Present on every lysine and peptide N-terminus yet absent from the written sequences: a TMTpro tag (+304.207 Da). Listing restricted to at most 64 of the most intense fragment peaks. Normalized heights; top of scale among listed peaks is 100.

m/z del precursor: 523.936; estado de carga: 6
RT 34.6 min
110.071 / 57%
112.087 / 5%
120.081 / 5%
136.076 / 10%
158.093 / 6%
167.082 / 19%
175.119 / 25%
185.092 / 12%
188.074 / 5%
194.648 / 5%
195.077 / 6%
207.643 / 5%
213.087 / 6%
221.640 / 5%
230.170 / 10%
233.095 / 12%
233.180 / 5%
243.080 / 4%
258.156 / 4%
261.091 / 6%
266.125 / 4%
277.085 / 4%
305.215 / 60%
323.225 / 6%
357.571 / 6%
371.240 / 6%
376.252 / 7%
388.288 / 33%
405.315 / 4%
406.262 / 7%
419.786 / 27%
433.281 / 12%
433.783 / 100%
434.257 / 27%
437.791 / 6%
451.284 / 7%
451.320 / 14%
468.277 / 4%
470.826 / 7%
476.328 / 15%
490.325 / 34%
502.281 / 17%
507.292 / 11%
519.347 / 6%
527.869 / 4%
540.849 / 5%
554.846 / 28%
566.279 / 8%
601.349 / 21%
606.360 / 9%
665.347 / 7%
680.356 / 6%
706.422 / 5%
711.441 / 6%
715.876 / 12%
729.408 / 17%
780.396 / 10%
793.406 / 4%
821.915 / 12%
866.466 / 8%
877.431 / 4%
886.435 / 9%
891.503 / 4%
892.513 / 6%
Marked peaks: 175.119 = y1+ | 566.279 = y4+ | 665.347 = y5+ | 793.406 = y6+ | 434.257 = b1+ | 433.783 = b2++ | 490.325 = b3++ | 554.846 = b4++ | 158.093 = y1-NH3+ | 502.281 = y4-CH4SO+ | 601.349 = y5-CH4SO+ | 729.408 = y6-CH4SO+ | 866.466 = y7-CH4SO+ | 406.262 = a1+ | 110.071 = Imm-H | 112.087 = Imm-R-NH3 | 305.215 = cleaved tag
Peptide matches:
- EKLEMEM[Oxidation]EAARHEHQVM[Oxidation]LMR	0.25
- EKLEM[Oxidation]EMEAARHEHQVM[Oxidation]LMR	0.20
- EKLEMEM[Oxidation]EAARHEHQVMLM[Oxidation]R	0.20
- EKLEM[Oxidation]EMEAARHEHQVMLM[Oxidation]R	0.20
Protein match: Non-POU domain-containing octamer-binding protein (NONO, Q15233)
Organism: Homo sapiens

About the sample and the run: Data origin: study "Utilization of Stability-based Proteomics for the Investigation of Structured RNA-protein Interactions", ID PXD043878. Species: Homo sapiens. Proteolytic enzyme: trypsin. For these measurements the instrument was Orbitrap Exploris 480 and fragmentation was done by HCD.